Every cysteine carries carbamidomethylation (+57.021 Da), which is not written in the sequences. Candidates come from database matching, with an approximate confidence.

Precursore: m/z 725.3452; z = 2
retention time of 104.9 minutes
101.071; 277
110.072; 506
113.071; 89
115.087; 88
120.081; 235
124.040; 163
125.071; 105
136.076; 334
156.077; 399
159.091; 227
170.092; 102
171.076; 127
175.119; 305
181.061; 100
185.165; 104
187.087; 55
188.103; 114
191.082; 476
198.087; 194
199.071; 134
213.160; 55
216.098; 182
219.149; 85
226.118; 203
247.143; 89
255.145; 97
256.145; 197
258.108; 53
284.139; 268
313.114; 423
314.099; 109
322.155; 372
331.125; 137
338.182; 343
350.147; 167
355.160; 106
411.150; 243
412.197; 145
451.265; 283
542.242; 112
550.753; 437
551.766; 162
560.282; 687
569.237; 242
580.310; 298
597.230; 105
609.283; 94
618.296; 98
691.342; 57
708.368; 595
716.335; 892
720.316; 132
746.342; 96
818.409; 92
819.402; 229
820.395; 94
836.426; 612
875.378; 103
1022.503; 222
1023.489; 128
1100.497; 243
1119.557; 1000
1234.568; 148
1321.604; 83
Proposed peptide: QSDPWQQELYR, 99%
Modifications: none
Chemical formula: C64H92N18O21
Calculated mass: 1448.6684 Da
Precursor error: +5.1 ppm
Bond coverage: 10 of 10
Protein: Very long-chain specific acyl-CoA dehydrogenase, mitochondrial (ACADVL, P49748)
Protein's organism: Homo sapiens
Precursor neutral mass: 1448.676 Da
Order taken from the database: none
Labelled peaks:
a1: 101.071
Y immonium: 136.076
W immonium: 159.091
y1: 175.119
a2: 188.103
b2-H2O: 198.087
b2-NH3: 199.071
b2: 216.098
internal PW-CO: 256.145
internal QE: 258.108
internal PW: 284.139
b3-H2O: 313.114
b3-NH3: 314.099
b3: 331.125
y2: 338.182
b4-NH3: 411.150
internal PWQ: 412.197
y3: 451.265
y8-NH3^2: 551.766
y8^2: 560.282
y4: 580.310
b5-NH3: 597.230
y9-NH3^2: 609.283
y5-NH3: 691.342
y5: 708.368
prec-H2O^2: 716.335
y6-H2O: 818.409
y6-NH3: 819.402
y6: 836.426
y7: 1022.503
y8: 1119.557
y10: 1321.604

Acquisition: The sample was prepared from Homo sapiens. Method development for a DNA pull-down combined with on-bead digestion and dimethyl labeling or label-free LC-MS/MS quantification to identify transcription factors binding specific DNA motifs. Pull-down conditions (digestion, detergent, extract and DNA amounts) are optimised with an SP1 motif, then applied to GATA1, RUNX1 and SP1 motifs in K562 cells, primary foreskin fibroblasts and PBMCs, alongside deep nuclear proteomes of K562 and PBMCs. Fragmentation | HCD.